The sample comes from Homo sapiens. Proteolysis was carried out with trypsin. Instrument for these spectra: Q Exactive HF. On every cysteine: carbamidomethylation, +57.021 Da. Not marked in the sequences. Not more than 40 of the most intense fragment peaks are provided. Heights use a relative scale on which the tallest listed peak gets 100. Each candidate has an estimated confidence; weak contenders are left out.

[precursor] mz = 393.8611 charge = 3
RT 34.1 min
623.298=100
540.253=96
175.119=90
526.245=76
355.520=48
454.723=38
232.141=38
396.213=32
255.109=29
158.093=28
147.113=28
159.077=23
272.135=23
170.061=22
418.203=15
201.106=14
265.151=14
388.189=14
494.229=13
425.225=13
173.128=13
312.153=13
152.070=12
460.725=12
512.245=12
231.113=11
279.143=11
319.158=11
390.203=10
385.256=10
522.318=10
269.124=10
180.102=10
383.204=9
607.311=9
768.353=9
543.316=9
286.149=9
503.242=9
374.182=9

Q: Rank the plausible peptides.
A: DRERPMYGR (0.99)

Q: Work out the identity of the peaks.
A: 158.093 y1-NH3 | 175.119 y1 | 232.141 y2 | 255.109 b2-NH3 | 272.135 b2 | 279.143 b4²⁺ | 286.149 int. RE | 312.153 y5²⁺ | 319.158 b5-NH3²⁺ | 355.520 y8³⁺ | 383.204 int. ERP | 388.189 precursor-NH3³⁺ | 390.203 y6²⁺ | 454.723 y7²⁺ | 494.229 b8-H2O²⁺ | 526.245 y4 | 540.253 b4-NH3 | 623.298 y5 | 768.353 b6-NH3